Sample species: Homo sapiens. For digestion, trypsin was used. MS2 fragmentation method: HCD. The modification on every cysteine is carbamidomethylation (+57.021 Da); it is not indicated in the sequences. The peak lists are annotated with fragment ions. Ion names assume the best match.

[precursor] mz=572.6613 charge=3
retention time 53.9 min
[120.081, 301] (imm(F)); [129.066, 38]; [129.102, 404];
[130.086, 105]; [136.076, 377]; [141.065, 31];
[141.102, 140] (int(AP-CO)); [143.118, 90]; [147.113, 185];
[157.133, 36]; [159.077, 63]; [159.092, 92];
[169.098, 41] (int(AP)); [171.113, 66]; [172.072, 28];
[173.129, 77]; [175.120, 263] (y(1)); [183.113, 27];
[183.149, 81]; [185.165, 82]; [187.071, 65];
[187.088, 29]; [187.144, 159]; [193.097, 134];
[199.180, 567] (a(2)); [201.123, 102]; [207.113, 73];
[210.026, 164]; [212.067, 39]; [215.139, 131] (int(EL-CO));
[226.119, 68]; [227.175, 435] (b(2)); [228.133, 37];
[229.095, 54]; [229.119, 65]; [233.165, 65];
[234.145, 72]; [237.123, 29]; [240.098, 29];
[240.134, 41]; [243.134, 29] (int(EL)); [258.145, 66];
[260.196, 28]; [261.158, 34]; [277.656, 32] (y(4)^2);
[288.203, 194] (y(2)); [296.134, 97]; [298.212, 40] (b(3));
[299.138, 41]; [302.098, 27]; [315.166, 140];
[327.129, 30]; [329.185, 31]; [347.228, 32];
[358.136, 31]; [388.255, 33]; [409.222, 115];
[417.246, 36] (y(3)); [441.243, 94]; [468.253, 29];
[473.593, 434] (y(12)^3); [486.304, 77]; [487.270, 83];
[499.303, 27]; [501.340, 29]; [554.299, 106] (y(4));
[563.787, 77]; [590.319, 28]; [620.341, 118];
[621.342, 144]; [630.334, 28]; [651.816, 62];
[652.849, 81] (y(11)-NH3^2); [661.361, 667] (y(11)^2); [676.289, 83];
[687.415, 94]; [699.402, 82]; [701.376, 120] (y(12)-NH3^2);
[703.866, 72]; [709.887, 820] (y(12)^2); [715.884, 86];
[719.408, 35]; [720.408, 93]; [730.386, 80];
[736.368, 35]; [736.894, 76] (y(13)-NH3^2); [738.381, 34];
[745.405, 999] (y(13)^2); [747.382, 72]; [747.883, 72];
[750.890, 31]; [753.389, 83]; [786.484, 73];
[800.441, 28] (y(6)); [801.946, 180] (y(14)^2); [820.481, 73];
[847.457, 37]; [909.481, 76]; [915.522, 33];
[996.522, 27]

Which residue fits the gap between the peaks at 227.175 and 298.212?
The separation is 71.037, consistent with alanine (A) at residue mass 71.037.

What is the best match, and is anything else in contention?
LLAPPGRNPFVHELR - high